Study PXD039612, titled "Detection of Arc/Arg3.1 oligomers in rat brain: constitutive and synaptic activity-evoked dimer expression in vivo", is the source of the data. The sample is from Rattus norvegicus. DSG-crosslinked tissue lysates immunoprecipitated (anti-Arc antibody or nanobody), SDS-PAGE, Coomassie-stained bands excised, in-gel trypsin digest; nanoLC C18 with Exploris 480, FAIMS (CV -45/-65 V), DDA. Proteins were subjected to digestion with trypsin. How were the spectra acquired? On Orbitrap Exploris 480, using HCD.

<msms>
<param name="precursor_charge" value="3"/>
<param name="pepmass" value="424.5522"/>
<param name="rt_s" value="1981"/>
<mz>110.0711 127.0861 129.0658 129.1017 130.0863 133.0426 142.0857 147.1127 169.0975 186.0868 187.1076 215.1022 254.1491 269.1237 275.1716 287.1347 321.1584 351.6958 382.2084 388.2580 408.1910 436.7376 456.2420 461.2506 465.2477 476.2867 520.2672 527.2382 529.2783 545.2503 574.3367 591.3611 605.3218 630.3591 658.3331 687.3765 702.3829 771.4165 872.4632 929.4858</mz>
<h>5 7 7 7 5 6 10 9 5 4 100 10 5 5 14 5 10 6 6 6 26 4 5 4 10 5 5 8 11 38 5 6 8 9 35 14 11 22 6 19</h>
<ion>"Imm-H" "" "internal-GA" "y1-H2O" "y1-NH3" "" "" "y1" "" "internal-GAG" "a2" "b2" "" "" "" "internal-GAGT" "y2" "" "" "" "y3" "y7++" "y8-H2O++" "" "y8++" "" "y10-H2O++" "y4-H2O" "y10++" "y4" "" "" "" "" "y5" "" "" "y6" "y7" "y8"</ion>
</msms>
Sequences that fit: {"DVGAGTLLHSC[Propionamide]K": 0.75, "none of these": 0.25}
Precursor neutral mass: 1270.635 Da